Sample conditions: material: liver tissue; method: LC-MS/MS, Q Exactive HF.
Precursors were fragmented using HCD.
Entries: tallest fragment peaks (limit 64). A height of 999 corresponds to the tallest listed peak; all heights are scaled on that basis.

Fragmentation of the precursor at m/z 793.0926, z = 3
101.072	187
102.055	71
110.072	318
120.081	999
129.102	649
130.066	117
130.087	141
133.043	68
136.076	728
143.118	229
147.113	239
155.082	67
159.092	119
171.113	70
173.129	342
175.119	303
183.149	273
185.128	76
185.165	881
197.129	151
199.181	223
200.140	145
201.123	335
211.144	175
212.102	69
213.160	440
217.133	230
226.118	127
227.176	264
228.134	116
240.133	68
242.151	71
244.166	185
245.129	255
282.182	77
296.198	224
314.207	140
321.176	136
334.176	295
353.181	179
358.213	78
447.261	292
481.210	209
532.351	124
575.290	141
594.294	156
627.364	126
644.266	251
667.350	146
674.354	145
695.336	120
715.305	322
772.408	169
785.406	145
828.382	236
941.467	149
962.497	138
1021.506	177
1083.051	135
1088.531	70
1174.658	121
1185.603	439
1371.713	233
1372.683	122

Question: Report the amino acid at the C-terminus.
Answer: Lysine [K].

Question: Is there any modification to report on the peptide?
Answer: Yes; carbamidomethylation on C20.

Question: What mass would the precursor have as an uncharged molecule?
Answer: 2376.256 Da, i.e. (m/z − 1.00728) × 3.

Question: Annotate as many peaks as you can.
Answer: Imm-H = 110.072 | Imm-F = 120.081 | y1-H2O = 129.102 | y1-NH3 = 130.087 | Imm-C(cam) = 133.043 | Imm-Y = 136.076 | internal VA-CO = 143.118 | y1 = 147.113 | internal VA = 171.113 | internal VT-CO = 173.129 | internal LA = 185.128 | a2 = 185.165 | internal VP = 197.129 | internal LL-CO = 199.181 | internal VT = 201.123 | b2 = 213.160 | internal PF-CO = 217.133 | internal LL = 227.176 | internal PF = 245.129 | b3-H2O = 296.198 | b3 = 314.207 | y3 = 321.176 | internal PFL = 358.213 | y4 = 481.210 | y5 = 644.266 | y6 = 715.305 | y7 = 828.382 | y8 = 941.467 | y21^2+ = 1083.051 | y9 = 1088.531 | b13-H2O = 1174.658 | y10 = 1185.603 | y12 = 1371.713

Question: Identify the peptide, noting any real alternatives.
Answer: IVTVASAAGHVSVPFLLAYC[Carbamidomethyl]SSK [99%]

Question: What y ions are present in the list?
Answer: y1, y3, y4, y5, y6, y7, y8, y9, y10, y12 and y21.

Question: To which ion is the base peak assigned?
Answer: The ion Imm-F gives the peak at m/z 120.081; it corresponds to the immonium ion of phenylalanine.